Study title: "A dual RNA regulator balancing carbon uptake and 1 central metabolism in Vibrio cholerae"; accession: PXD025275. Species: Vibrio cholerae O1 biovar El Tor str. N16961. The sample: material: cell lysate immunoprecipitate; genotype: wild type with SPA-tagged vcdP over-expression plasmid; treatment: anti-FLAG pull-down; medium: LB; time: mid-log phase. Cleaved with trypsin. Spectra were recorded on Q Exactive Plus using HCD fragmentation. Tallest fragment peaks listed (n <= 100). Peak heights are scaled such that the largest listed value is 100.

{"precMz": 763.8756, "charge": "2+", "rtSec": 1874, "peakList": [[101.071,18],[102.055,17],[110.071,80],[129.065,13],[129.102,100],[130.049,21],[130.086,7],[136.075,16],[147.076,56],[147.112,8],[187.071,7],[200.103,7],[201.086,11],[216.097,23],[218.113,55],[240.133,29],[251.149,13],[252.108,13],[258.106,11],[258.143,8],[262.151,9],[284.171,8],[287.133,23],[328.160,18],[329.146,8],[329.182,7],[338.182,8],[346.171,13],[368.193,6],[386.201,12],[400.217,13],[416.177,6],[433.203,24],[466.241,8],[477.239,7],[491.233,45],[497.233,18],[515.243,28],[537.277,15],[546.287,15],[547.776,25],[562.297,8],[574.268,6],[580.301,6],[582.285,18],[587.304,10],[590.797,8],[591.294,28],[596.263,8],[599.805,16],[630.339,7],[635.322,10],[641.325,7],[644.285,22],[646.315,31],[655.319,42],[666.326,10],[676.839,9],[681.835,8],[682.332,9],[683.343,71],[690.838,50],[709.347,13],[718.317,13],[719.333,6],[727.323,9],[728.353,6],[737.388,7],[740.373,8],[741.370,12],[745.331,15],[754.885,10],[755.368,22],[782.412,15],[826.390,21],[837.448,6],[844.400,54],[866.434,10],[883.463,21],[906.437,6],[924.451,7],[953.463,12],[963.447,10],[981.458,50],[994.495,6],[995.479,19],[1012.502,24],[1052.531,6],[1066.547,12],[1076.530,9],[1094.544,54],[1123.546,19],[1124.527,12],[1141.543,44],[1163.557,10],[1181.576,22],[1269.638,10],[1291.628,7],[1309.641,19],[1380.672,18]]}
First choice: AGEKEETVHLSQAQ 99%
Calculated mass: 1525.7372 Da
Precursor error: -0.4 ppm
Intensity explained: 78%
Bonds covered: 13 of 13
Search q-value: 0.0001
Precursor neutral mass: 1525.737 Da
Assignments: 101.071 is a2; 102.055 is immonium E; 110.071 is immonium H; 129.065 is b2; 130.049 is y1-NH3; 147.076 is y1; 187.071 is GE internal; 200.103 is y2-H2O; 201.086 is y2-NH3; 216.097 is SQ internal; 218.113 is y2; 240.133 is EK-H2O internal; 251.149 is HL internal; 258.106 is b3; 258.143 is EK internal; 287.133 is SQA internal; 328.160 is y3-H2O; 329.146 is y3-NH3; 329.182 is LSQ internal; 338.182 is TVH internal; 346.171 is y3; 368.193 is b4-H2O; 386.201 is b4; 400.217 is LSQA internal; 416.177 is y4-NH3; 433.203 is y4; 466.241 is HLSQ internal; 491.233 is b9^2; 497.233 is b5-H2O; 515.243 is b5; 546.287 is y5; 547.776 is b10^2; 582.285 is b11-H2O^2; 591.294 is b11^2; 635.322 is y11^2; 644.285 is b6; 646.315 is b12-H2O^2; 655.319 is b12^2; 681.835 is b13-H2O^2; 682.332 is b13-NH3^2; 683.343 is y6; 690.838 is b13^2; 727.323 is b7-H2O; 728.353 is y13^2; 745.331 is b7; 782.412 is y7; 826.390 is b8-H2O; 844.400 is b8; 866.434 is y8-NH3; 883.463 is y8; 953.463 is a9; 963.447 is b9-H2O; 981.458 is b9; 994.495 is y9-H2O; 995.479 is y9-NH3; 1012.502 is y9; 1066.547 is a10; 1076.530 is b10-H2O; 1094.544 is b10; 1124.527 is y10-NH3; 1141.543 is y10; 1163.557 is b11-H2O; 1181.576 is b11; 1269.638 is y11; 1291.628 is b12-H2O; 1309.641 is b12; 1380.672 is b13